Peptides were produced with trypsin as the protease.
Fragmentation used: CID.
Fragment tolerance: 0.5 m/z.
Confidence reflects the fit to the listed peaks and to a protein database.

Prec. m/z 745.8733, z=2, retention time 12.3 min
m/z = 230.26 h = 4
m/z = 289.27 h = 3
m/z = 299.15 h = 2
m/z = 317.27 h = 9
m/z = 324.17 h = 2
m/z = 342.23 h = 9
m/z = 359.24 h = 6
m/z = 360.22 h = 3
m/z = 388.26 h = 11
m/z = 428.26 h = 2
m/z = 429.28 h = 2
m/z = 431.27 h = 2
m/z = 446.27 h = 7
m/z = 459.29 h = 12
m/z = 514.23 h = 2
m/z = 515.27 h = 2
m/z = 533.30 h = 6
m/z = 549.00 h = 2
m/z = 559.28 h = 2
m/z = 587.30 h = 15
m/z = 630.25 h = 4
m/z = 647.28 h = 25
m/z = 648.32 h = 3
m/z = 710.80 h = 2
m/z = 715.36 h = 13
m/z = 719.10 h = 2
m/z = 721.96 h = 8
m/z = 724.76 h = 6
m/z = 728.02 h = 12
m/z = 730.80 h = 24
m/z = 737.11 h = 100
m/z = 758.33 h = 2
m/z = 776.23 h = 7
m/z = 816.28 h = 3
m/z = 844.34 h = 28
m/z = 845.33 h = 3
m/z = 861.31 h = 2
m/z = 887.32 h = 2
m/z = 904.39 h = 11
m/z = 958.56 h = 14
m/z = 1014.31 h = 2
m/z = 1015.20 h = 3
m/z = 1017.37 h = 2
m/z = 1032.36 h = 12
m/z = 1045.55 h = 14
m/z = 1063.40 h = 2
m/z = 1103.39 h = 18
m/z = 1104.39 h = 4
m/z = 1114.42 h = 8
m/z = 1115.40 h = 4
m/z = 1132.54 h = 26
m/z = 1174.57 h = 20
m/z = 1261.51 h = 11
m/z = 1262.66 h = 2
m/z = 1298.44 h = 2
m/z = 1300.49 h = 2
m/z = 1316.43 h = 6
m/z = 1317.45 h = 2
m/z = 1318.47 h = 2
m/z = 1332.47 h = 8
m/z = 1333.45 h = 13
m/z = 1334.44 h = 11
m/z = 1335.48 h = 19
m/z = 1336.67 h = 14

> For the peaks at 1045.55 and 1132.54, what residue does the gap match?
The residue mass of serine (S) is 87.03, which matches the gap of 86.99.

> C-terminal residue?
R, arginine.

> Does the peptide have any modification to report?
Yes, it carries a TMT 6/10/11-plex tag on the N-terminus.

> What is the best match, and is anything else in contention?
(+229.16)-SAAQQENSSPSR
Probability: 99%

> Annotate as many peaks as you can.
359.24 (y(3)), 446.27 (y(4)), 533.30 (y(5)), 647.28 (y(6)), 776.23 (y(7)), 904.39 (y(8)), 1032.36 (y(9)), 1103.39 (y(10)), 1174.57 (y(11)), 317.27 (b(1)), 388.26 (b(2)), 459.29 (b(3)), 587.30 (b(4)), 715.36 (b(5)), 844.34 (b(6)), 958.56 (b(7)), 1045.55 (b(8)), 1132.54 (b(9)), 342.23 (y(3)-NH3), 428.26 (y(4)-H2O), 630.25 (y(6)-NH3), 758.33 (y(7)-H2O), 1114.42 (b(9)-H2O), 289.27 (a(1)), 431.27 (a(3)), 559.28 (a(4)), 737.11 (parent-H2O++), 648.32 (y(6) isotope), 845.33 (b(6) isotope), 1104.39 (y(10) isotope), 1115.40 (b(9)-H2O isotope)

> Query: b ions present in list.
b1, b2, b3, b4, b5, b6, b7, b8 and b9.

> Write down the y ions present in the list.
y3, y4, y5, y6, y7, y8, y9, y10 and y11.

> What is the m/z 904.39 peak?
The ion at m/z 904.39 is y(8), corresponding to the last 8 residues (QENSSPSR), charge 1+.

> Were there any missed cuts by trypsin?
Missed sites: 0.